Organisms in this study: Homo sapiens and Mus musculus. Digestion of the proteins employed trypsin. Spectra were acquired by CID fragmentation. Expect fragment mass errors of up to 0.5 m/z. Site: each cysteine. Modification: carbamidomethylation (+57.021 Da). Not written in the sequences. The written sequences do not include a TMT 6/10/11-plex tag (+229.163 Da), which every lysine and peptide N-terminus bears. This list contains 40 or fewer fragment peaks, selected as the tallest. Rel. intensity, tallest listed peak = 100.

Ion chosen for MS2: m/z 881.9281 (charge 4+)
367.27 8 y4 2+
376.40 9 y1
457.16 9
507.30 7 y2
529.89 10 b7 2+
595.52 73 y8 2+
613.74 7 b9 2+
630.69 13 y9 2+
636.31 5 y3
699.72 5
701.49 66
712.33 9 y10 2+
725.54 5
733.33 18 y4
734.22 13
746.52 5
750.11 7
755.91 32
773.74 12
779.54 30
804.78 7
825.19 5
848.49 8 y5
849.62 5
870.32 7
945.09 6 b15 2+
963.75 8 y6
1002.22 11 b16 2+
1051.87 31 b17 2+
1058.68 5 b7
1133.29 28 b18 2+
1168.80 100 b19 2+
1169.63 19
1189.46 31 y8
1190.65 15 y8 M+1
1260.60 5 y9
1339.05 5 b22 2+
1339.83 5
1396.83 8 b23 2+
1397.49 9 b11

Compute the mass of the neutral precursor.
The value is 3523.683 Da, the product of (m/z − 1.00728) and 4.

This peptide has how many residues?
Peptide length = 27 residues.

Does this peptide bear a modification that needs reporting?
Nope.

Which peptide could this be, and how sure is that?
AHFIMNDPAGNSYLQNVYAPEDDPEMK (confidence 0.99)

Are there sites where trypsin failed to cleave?
Count: 0.